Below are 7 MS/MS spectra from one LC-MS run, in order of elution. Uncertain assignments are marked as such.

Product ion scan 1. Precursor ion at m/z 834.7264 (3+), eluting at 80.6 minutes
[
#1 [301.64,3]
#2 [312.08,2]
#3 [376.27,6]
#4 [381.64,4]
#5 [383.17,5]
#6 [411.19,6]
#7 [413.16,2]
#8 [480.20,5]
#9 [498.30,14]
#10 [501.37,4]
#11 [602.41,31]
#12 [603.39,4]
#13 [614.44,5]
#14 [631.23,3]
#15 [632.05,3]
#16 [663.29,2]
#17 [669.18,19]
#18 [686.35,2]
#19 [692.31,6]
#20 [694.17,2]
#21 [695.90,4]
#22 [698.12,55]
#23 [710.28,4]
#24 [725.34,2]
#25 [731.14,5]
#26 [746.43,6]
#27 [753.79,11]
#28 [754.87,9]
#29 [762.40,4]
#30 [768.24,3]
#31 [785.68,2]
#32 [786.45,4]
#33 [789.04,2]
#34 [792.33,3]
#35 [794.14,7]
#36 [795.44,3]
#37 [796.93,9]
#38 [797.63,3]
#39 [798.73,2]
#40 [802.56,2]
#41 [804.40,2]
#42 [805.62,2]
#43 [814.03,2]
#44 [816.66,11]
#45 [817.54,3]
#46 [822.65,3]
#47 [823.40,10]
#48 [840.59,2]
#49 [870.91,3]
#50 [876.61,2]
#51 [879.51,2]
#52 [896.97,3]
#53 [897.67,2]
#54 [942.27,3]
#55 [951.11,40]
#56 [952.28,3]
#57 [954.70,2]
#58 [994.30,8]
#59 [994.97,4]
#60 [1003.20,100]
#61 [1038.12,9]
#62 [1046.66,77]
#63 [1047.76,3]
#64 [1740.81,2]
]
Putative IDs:
1. [TMT6plex]-NPPGGGGGGGGGGGGGGGGGGGGGGRVHLDA, probability 30%
Labelled peaks: 669.18 is y17^2 or b17^2; 698.12 is y18^2; 710.28 is y6; 795.44 is a8; 823.40 is b8; 896.97 is b25^2; 954.70 is y27^2; 994.30 is b11

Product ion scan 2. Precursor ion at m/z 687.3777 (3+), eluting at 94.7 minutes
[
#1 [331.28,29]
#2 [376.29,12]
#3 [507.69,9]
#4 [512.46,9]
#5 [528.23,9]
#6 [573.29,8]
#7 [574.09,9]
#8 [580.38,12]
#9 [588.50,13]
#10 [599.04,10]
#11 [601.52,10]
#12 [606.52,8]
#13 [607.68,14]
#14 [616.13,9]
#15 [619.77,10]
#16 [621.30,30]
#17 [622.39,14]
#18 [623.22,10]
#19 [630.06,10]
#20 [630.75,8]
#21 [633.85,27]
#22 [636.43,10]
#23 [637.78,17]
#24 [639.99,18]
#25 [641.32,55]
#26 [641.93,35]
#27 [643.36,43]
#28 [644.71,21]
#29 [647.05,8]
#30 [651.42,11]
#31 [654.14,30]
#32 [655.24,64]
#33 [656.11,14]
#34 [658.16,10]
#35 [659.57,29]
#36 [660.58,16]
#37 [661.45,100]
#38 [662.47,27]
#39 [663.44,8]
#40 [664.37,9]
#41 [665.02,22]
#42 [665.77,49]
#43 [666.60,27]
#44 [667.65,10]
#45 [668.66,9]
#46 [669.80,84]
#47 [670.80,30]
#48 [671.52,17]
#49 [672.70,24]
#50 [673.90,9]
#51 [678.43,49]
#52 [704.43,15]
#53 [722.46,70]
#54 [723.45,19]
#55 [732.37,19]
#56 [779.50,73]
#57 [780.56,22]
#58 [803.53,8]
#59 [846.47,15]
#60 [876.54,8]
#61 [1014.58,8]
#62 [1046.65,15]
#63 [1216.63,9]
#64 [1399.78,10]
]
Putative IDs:
1. [TMT6plex]-GPAGPIGPP[Oxidation]GPAGQP[Oxidation]GDK[TMT6plex], probability 40%
Labelled peaks: 331.28 is y4^2; 376.29 is y1; 512.46 is b4; 599.04 is b12-18^2; 636.43 is b13^2; 641.32 is y11^2; 643.36 is y4-18; 661.45 is y4; 662.47 is y4 isotope; 669.80 is y12^2; 704.43 is b6-18; 722.46 is b6; 723.45 is b6 isotope; 779.50 is b7; 780.56 is b7 isotope; 803.53 is y15^2; 846.47 is y6; 876.54 is b8; 1014.58 is y8; 1046.65 is b10; 1399.78 is b14

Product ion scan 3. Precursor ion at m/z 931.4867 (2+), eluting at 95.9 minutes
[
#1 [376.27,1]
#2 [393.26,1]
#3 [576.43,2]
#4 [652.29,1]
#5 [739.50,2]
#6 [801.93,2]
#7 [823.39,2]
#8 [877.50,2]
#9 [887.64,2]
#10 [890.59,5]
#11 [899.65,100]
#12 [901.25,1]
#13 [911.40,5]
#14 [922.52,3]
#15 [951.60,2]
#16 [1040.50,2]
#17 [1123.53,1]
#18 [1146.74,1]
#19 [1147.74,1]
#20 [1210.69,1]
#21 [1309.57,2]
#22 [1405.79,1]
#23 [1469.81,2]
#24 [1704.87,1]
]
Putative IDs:
1. [TMT6plex]-YTSASGDEM[Oxidation]VSLK[TMT6plex], probability 90%
Labelled peaks: 376.27 is y1; 393.26 is b1; 576.43 is y3; 911.40 is b7; 922.52 is p-18^2; 951.60 is y6; 1040.50 is b8

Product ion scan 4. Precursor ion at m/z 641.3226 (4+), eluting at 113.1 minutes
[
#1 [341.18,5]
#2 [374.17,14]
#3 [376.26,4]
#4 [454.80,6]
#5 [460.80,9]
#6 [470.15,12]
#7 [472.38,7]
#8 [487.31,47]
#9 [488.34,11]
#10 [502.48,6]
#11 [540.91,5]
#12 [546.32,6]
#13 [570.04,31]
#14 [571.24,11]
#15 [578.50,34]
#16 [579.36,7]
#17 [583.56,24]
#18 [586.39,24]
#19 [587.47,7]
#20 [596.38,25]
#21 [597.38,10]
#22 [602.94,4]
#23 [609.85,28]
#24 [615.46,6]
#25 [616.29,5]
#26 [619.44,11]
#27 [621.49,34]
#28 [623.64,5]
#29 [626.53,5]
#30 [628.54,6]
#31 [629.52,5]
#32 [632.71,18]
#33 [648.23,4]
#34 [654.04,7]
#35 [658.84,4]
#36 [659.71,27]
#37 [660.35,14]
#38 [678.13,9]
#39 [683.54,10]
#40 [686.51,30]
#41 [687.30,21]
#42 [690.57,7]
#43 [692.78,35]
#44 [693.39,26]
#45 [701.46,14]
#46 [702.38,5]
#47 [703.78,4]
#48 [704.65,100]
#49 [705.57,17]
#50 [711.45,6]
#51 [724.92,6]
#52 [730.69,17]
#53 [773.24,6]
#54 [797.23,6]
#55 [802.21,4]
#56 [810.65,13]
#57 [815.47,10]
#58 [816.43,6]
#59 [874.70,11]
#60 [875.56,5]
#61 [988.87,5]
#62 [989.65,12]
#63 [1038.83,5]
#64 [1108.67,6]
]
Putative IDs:
1. [TMT6plex]-HPLHEW[Trp->Kynurenin]TC[Carbamidomethyl]LPDQNDVIQAR, probability 80%
Labelled peaks: 374.17 is y3; 470.15 is b9^3 or y4-17; 472.38 is y8^2; 487.31 is y4; 488.34 is y4 isotope; 578.50 is y10^2; 583.56 is b12^3; 586.39 is y5; 587.47 is y5 isotope; 621.49 is b13^3; 659.71 is b14^3; 692.78 is b15^3; 701.46 is y6; 702.38 is y6 isotope; 704.65 is b9^2; 730.69 is b16^3; 810.65 is b11^2; 815.47 is y7; 816.43 is y7 isotope; 874.70 is b12^2

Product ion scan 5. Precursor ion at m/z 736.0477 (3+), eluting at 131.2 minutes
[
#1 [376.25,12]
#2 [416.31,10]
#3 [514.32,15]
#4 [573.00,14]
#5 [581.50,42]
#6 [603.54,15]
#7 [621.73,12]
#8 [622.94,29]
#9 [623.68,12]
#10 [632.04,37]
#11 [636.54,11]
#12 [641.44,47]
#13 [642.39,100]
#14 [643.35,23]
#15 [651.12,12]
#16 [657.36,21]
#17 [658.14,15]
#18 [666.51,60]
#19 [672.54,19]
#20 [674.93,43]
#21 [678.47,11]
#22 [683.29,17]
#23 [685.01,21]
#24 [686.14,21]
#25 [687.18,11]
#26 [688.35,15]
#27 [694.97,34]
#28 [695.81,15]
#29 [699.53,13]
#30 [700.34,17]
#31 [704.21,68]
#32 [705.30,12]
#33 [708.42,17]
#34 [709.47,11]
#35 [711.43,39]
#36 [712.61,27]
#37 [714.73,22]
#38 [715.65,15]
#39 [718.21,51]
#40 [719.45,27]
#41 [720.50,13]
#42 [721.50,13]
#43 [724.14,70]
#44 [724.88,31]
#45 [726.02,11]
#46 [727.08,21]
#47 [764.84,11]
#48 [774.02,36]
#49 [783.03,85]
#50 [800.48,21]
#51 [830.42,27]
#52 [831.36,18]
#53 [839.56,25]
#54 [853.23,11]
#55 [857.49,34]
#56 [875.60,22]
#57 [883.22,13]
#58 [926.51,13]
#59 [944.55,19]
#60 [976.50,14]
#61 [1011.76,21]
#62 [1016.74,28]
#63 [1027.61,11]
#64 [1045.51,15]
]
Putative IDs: no confident match

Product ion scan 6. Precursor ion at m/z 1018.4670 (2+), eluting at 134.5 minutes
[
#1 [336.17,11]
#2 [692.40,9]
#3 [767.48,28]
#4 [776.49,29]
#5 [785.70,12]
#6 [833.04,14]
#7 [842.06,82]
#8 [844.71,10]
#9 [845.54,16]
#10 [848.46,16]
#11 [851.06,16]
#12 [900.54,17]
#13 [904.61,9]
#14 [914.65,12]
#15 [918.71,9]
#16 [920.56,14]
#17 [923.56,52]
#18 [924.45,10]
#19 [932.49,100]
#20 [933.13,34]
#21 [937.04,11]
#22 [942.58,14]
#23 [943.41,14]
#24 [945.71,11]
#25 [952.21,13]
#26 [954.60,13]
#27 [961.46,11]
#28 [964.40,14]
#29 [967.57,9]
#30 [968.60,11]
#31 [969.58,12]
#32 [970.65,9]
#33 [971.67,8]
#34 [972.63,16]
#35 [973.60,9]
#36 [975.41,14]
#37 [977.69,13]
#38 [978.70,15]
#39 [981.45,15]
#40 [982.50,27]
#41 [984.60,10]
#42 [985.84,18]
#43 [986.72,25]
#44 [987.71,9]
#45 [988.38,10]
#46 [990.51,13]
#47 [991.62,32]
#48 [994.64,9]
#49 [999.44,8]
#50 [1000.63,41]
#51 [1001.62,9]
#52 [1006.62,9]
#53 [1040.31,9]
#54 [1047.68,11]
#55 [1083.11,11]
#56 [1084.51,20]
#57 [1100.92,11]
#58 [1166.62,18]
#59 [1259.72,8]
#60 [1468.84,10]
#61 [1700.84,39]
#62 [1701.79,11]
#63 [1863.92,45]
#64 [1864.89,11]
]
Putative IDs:
1. [TMT6plex]-DLYANNVM[Oxidation]SGGTTMYPG, probability 85%
Labelled peaks: 336.17 is y3; 692.40 is b4; 920.56 is b6; 991.62 is a7; 999.44 is y10-18; 1166.62 is b8; 1468.84 is b12; 1700.84 is b14; 1701.79 is b14 isotope; 1863.92 is b15; 1864.89 is b15 isotope

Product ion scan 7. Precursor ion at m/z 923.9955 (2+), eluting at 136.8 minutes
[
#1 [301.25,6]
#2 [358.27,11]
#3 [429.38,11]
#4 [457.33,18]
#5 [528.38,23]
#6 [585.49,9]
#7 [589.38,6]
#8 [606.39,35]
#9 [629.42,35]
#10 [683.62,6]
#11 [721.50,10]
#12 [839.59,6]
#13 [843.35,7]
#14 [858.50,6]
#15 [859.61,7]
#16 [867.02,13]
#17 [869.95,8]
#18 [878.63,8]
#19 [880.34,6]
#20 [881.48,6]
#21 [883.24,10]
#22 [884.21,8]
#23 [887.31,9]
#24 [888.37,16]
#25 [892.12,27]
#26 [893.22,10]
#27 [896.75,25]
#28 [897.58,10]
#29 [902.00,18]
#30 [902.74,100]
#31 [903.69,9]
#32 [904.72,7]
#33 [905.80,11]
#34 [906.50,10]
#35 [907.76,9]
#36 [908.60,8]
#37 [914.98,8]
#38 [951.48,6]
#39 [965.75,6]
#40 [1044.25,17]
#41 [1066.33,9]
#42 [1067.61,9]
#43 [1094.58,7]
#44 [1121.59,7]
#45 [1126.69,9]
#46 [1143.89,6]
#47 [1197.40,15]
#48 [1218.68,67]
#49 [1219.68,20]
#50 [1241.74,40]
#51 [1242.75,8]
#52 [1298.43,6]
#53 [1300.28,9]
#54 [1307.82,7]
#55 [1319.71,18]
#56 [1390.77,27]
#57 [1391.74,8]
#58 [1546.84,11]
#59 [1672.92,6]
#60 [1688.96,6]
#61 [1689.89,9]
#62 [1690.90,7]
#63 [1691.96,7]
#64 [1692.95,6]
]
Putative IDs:
1. [TMT6plex]-AGVATPGLTEDQLW[Trp->Kynurenin]R, probability 85%
Labelled peaks: 301.25 is b1; 358.27 is b2; 429.38 is a3; 457.33 is b3; 528.38 is b4; 589.38 is y4-17; 606.39 is y4; 629.42 is b5; 721.50 is y5; 878.63 is b8-18; 914.98 is p-18^2; 951.48 is y7; 1121.59 is y9; 1126.69 is b10; 1218.68 is y10; 1219.68 is y10 isotope; 1241.74 is b11; 1242.75 is b11 isotope; 1319.71 is y11; 1390.77 is y12; 1391.74 is y12 isotope; 1546.84 is y14; 1672.92 is b14

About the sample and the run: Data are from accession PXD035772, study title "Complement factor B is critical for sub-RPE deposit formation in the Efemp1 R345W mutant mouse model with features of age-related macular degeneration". Origin (species): Mus musculus. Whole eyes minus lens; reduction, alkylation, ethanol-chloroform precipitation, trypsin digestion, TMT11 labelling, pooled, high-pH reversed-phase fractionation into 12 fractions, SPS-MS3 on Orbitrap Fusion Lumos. Digestion enzyme: trypsin. Run on Orbitrap Fusion Lumos, fragmented with CID. Fragments were measured at unit resolution, so match them within 0.5 m/z.